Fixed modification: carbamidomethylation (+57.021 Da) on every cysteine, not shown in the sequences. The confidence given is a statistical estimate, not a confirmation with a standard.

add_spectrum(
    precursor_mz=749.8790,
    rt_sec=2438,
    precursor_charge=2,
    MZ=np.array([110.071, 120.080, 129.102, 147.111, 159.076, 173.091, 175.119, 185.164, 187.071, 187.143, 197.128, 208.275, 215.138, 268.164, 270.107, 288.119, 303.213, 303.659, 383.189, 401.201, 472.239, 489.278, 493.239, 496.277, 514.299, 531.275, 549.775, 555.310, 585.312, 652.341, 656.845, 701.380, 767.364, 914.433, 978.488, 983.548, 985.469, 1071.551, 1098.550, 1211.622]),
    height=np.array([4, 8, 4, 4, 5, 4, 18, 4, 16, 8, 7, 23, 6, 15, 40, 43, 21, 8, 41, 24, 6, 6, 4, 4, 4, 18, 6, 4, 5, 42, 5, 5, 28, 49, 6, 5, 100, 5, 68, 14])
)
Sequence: DATLLAFDYGEKR
Confidence: very high, 99%
Close rivals: none
Molecular formula: C67H103N17O22
Calculated mass: 1497.7464 Da
Cleavages seen: 10 of 12
Residues the ladder does not order: D1-A2, G10-E11
Fragment assignments:
120.08  F immonium
159.08  a2
173.09  int AT
175.12  y1
187.07  b2
187.14  int TL-CO
197.13  int TL-H2O
215.14  int TL
270.11  b3-H2O
288.12  b3
303.21  y2
383.19  b4-H2O
401.20  b4
489.28  y4
493.24  y8(2+)
496.28  b5-H2O
549.78  y9(2+)
652.34  y5
656.85  y11(2+)
767.36  y6
914.43  y7
985.47  y8
1098.55  y9
1211.62  y10

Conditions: The sample was sourced from Burkholderia sp. H5.7(2011). enzyme=trypsin. The instrument was Q Exactive.